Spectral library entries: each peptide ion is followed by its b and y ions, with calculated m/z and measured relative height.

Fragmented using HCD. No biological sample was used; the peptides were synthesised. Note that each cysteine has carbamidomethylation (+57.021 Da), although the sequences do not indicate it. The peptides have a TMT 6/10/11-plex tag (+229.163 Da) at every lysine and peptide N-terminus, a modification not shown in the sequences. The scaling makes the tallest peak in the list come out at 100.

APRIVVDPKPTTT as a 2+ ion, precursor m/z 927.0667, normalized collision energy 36
301.207 7 b1
419.214 3 y4
490.808 7 b7(2+)
554.361 3 b3
717.964 18 b9(2+)
766.514 2 b5
776.472 2 y5
776.967 2 y12(2+)
817.014 3 b11(2+)
865.582 3 b6
867.538 3 b12(2+)
873.524 44 y6
980.609 100 b7

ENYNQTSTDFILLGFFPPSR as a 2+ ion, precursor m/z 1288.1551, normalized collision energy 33
175.119 23 y1
359.204 66 y3
456.257 100 y4
473.256 35 b2
603.325 26 y5
636.319 32 b3
750.362 38 b4
807.415 54 y7
878.421 37 b5
920.499 28 y8
979.468 21 b6
1033.583 28 y9
1066.500 12 b7
1146.667 16 y10
1167.548 9 b8
1282.575 40 b9
1293.735 51 y11
1408.762 6 y12
1509.810 7 y13
1542.727 10 b11
1596.842 12 y14
1655.811 7 b12
1697.890 12 y15

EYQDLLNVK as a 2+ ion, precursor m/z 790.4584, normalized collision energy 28
359.213 46 b1
376.276 92 y1
475.344 18 y2
522.276 21 b2
589.387 45 y3
650.335 18 b3
702.471 34 y4
765.362 100 b4
815.555 74 y5
878.446 29 b5
930.582 22 y6
991.530 30 b6
1058.641 16 y7
1105.573 20 b7
1204.641 23 b8
1221.704 27 y8

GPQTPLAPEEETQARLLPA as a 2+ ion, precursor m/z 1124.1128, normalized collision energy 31
187.108 16 y2
287.192 33 b1
300.192 3 y3
384.244 3 b2
512.303 37 b3
613.351 100 b4
640.414 5 y6
710.403 1 b5
768.473 3 y7
817.941 2 y15(2+)
823.488 25 b6
869.520 12 y8
894.525 57 b7
917.978 15 b15(2+)
974.521 12 b16(2+)
981.021 4 y18(2+)
998.563 8 y9
1031.062 52 b17(2+)
1079.589 3 b18(2+)
1120.620 6 b9
1127.605 8 y10
1249.663 5 b10
1256.648 1 y11
1353.701 29 y12
1378.705 4 b11
1424.738 8 y13
1479.753 1 b12
1537.822 2 y14
1634.875 20 y15

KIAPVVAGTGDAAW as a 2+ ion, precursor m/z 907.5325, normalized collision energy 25
205.097 4 y1
276.134 5 y2
569.392 17 b7(2+)
587.428 3 b1
597.902 9 b8(2+)
648.426 13 b9(2+)
676.937 8 b10(2+)
677.289 4 y7
700.512 5 b2
734.450 80 b11(2+)
748.326 4 y8
769.969 99 b12(2+)
771.549 10 b3
805.488 100 b13(2+)
847.394 3 y9
967.670 11 b5
1043.516 2 y11
1066.739 14 b6
1137.776 13 b7
1194.797 5 b8
1467.894 2 b11

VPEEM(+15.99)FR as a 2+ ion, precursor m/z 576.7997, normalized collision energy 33
175.119 21 y1
322.187 5 y2
329.239 100 b1
412.684 3 y6(2+)
469.223 4 y3
555.334 9 b3
598.265 3 y4
684.377 7 b4
824.361 16 y6
831.412 3 b5

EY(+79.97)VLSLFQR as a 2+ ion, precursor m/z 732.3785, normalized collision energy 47
175.119 100 y1
303.178 21 y2
359.213 56 b1
450.246 23 y3
563.330 14 y4
602.242 52 b2
650.362 15 y5
701.311 63 b3
763.446 11 y6
814.395 26 b4
901.427 12 b5